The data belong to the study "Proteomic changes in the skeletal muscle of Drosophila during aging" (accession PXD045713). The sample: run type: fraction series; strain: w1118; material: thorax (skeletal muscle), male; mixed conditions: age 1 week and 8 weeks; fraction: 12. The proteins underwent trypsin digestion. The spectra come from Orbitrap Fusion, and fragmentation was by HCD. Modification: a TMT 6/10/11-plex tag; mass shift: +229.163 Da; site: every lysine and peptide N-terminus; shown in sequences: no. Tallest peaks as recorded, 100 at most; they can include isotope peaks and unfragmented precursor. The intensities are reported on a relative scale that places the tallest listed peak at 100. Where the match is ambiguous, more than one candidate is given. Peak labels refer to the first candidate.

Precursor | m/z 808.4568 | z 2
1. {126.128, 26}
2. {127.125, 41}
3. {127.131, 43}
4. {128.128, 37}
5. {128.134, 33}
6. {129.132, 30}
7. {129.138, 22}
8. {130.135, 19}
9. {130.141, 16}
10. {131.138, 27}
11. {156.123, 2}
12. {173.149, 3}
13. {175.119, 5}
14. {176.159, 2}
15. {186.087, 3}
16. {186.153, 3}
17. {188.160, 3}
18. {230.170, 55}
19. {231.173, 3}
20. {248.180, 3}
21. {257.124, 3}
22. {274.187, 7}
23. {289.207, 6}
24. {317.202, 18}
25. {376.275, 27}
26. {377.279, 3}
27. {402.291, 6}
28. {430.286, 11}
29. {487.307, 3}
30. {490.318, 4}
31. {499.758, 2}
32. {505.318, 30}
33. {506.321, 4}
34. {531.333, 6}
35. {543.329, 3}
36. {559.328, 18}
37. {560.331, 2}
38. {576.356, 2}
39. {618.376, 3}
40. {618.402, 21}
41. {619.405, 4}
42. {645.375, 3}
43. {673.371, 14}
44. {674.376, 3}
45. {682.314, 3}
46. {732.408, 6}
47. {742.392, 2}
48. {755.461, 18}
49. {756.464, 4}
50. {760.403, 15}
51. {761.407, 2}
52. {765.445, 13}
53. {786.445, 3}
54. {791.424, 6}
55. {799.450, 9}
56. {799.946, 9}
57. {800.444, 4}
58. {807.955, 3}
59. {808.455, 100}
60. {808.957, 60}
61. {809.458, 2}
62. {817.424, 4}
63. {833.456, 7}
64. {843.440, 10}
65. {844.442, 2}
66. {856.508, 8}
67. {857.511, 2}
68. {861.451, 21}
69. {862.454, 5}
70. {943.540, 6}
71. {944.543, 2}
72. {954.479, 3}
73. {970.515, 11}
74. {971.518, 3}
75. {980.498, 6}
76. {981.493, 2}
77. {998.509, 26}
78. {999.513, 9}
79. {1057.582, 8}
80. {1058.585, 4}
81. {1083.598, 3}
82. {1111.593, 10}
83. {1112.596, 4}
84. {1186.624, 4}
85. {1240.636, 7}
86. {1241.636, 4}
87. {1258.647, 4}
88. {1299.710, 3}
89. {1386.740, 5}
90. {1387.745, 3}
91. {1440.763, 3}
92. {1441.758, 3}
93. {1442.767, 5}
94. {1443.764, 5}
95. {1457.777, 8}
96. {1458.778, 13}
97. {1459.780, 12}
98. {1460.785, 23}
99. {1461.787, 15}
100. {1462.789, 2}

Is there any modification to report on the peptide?
No, nothing to report.

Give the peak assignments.
126.128: tag reporter
127.125: tag reporter
127.131: tag reporter
128.128: tag reporter
128.134: tag reporter
129.132: tag reporter
129.138: tag reporter
130.135: tag reporter
130.141: tag reporter
131.138: tag reporter
230.170: cleaved tag
231.173: cleaved tag isotope
289.207: a1
317.202: b1
376.275: y1
377.279: y1 isotope
402.291: a2
430.286: b2
487.307: y2-H2O
499.758: b7++
505.318: y2
506.321: y2 isotope
531.333: a3
559.328: b3
560.331: b3 isotope
618.402: y3
619.405: y3 isotope
645.375: a4
673.371: b4
674.376: b4 isotope
732.408: a5
742.392: b5-H2O
755.461: y4
756.464: y4 isotope
760.403: b5
761.407: b5 isotope
799.450: prec-H2O++
799.946: prec-H2O++ isotope
800.444: prec-H2O++ 2nd isotope
808.455: prec++
808.957: prec++ isotope
809.458: prec++ 2nd isotope
833.456: a6
843.440: b6-H2O
844.442: b6-H2O isotope
856.508: y5
857.511: y5 isotope
861.451: b6
862.454: b6 isotope
943.540: y6
944.543: y6 isotope
970.515: a7
971.518: a7 isotope
980.498: b7-H2O
998.509: b7
999.513: b7 isotope
1057.582: y7
1058.585: y7 isotope
1083.598: a8
1111.593: b8
1112.596: b8 isotope
1186.624: y8
1240.636: b9
1241.636: b9 isotope
1299.710: y9

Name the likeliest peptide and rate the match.
SLENSTHIEK (99%)

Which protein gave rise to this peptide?
LD37516p (Dmel\CG11771, Q9VC06), residues 292 to 301.

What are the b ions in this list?
b1, b2, b3, b4, b5, b6, b7, b8 and b9.

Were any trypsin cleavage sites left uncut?
None were missed.

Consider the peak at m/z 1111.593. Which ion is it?
It is b8 at m/z 1111.593: the first 8 residues (SLENSTHI), charge 1+.